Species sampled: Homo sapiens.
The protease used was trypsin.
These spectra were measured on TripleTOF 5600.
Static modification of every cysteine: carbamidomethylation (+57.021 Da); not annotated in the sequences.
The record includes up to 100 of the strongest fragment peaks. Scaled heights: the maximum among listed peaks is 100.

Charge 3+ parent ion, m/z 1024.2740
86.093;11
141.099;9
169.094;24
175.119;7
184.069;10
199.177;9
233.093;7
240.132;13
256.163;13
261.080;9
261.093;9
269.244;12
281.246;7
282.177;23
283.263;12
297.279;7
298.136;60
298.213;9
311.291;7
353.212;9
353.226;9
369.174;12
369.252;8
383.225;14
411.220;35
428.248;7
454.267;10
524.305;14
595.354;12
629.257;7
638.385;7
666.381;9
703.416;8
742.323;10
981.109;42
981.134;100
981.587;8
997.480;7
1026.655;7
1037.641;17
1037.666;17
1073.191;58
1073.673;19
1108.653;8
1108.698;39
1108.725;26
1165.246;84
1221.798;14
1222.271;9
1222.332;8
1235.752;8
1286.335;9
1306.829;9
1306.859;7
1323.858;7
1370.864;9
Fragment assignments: 175.119 (y1), 1026.655 (y8), 1323.858 (y11), 981.134 (y18 2+), 1037.666 (y19 2+), 1073.191 (y20 2+), 1108.698 (y21 2+), 1165.246 (y22 2+), 1221.798 (y23 2+), 261.093 (b2), 629.257 (b6), 1306.829 (y11-NH3), 233.093 (a2), 256.163 (LAA internal), 298.213 (LLA internal), 369.174 (EAPA internal), 369.252 (LLAA internal), 411.220 (PAEL internal), 454.267 (PALAT internal), 524.305 (PAELL internal)
Suggested sequence: MEAPAELLAALPALATALALLLAWLLVRR, 0.90
Modifications: none
Elemental formula: C144H244N36O35S
Calculated mass: 3069.8141 Da
Mass error: -4.5 ppm
Matched intensity: 50%
Bond coverage: 10 of 28
Protein's organism: Homo sapiens
Precursor neutral mass: 3069.800 Da
Residues the ladder does not order: M1-E2, A3-E6, P12-L18, A19-L21, L22-R28